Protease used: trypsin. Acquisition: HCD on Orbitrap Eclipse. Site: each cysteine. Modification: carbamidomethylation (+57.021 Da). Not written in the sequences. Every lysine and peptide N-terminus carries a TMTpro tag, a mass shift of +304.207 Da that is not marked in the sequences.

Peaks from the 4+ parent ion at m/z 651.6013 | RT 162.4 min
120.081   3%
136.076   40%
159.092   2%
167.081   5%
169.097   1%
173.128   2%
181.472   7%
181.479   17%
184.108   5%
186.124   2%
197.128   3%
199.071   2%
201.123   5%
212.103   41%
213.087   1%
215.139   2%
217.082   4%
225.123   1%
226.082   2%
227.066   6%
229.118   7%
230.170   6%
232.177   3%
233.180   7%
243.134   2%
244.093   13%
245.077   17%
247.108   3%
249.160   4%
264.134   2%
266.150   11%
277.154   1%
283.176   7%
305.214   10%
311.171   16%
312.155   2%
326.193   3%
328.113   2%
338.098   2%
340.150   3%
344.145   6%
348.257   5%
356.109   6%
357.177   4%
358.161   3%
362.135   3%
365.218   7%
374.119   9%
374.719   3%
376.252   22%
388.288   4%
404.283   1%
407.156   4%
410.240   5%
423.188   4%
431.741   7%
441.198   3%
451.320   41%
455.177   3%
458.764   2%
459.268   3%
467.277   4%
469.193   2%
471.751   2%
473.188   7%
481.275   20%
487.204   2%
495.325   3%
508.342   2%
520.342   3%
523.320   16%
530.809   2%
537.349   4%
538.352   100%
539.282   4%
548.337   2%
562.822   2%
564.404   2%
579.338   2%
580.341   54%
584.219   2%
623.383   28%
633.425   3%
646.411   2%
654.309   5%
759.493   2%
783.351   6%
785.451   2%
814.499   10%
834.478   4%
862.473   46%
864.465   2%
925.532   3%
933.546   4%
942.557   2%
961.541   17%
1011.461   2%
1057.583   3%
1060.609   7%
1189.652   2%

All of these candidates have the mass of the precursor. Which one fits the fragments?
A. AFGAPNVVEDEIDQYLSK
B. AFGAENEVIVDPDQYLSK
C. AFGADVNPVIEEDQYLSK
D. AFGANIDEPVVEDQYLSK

A - AFGAPNVVEDEIDQYLSK. The b and y ions that match come to 12 for A, 8 for B, 8 for C and 8 for D.

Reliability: 99%
Peaks accounted for: 120.081 = imm F; 136.076 = imm Y; 169.097 = int(AP); 173.128 = int(LS-CO); 184.108 = int(PN-CO); 201.123 = int(LS); 212.103 = int(PN); 215.139 = int(EI-CO); 217.082 = int(ED-CO); 225.123 = int(EI-H2O); 227.066 = int(ED-H2O); 229.118 = int(VE); 243.134 = int(EI); 244.093 = int(DQ); 245.077 = int(ED); 249.160 = int(YL-CO); 277.154 = int(YL); 305.214 = cleaved tag; 311.171 = int(PNV); 340.150 = int(DEI-H2O); 344.145 = int(VED); 348.257 = a1; 356.109 = int(EDE-H2O); 357.177 = int(IDQ); 358.161 = int(DEI); 374.119 = int(EDE); 376.252 = b1; 407.156 = int(DQY); 410.240 = int(PNVV); 451.320 = y1; 473.188 = int(VEDE); 487.204 = int(EDEI); 495.325 = a2; 520.342 = y2-H2O; 523.320 = b2; 538.352 = y2; 539.282 = int(PNVVE); 580.341 = b3; 633.425 = y3-H2O; 654.309 = int(PNVVED); 814.499 = y4; 834.478 = a6; 862.473 = b6; 925.532 = y5-NH3; 933.546 = a7; 942.557 = y5; 961.541 = b7; 1057.583 = y6; 1060.609 = b8; 1189.652 = b9